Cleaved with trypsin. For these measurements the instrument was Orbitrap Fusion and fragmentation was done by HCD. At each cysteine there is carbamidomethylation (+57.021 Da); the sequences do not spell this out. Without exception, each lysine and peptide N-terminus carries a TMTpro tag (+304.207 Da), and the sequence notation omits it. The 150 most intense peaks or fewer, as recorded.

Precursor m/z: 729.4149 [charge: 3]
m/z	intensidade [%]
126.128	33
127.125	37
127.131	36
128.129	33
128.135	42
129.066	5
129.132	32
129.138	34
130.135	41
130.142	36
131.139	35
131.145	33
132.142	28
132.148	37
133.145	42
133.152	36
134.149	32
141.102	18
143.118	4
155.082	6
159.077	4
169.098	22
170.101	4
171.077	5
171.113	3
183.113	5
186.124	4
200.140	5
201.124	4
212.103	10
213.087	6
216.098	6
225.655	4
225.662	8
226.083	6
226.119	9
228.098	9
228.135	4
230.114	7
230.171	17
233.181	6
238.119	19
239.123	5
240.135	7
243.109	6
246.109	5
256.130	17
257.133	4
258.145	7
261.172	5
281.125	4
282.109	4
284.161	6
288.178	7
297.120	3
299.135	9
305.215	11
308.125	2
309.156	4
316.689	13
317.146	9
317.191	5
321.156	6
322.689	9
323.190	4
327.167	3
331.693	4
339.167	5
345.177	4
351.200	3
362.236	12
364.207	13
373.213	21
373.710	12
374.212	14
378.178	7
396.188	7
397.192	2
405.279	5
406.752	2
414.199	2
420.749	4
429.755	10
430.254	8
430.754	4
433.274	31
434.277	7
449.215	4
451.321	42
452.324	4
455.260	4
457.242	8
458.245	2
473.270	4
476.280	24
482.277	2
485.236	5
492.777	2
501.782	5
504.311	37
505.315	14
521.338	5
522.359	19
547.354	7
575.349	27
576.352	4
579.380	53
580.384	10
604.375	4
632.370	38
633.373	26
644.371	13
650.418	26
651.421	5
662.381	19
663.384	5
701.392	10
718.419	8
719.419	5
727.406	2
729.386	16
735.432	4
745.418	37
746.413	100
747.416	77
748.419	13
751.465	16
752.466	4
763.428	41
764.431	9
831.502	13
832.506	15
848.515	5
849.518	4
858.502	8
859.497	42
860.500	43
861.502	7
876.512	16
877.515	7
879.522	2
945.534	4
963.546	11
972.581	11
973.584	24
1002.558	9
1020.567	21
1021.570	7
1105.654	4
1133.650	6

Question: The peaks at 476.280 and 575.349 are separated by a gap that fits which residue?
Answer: The separation is 99.069, consistent with valine (V) at residue mass 99.068.

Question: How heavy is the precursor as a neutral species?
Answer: Take the m/z, subtract 1.00728, multiply what remains by 3, and you get 2185.223 Da.

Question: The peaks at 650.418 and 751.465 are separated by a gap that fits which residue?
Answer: Gap 101.047: threonine (T), residue mass 101.048.

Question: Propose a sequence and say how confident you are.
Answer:
1. GNVSTISGLSSQTAGAK (prob. 0.99)

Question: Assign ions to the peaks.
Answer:
451.321 y_1
522.359 y_2
579.380 y_3
650.418 y_4
751.465 y_5
879.522 y_6
362.236 b_1
476.280 b_2
575.349 b_3
662.381 b_4
763.428 b_5
876.512 b_6
963.546 b_7
1020.567 b_8
1133.650 b_9
644.371 b_4-H2O
745.418 b_5-H2O
858.502 b_6-H2O
945.534 b_7-H2O
1002.558 b_8-H2O
547.354 a_3
735.432 a_5
848.515 a_6
1105.654 a_9
129.066 AG internal
143.118 GL-CO internal
171.113 GL internal
183.113 IS-H2O internal
201.124 IS internal
212.103 QT-H2O internal
216.098 SQ internal
230.114 QT internal
240.135 ISG-H2O internal
258.145 ISG internal
299.135 SQT-H2O internal
317.146 SQT internal
345.177 SGLS internal
305.215 tag ion
126.128 tag reporter
127.125 tag reporter
127.131 tag reporter
128.129 tag reporter
128.135 tag reporter
129.132 tag reporter
129.138 tag reporter
130.135 tag reporter
130.142 tag reporter
131.139 tag reporter
131.145 tag reporter
132.142 tag reporter
132.148 tag reporter
133.145 tag reporter
133.152 tag reporter
134.149 tag reporter
452.324 y_1 13C
576.352 b_3 13C
580.384 y_3 13C
651.421 y_4 13C
663.384 b_4 13C
752.466 y_5 13C
764.431 b_5 13C
849.518 a_6 13C
877.515 b_6 13C
1021.570 b_8 13C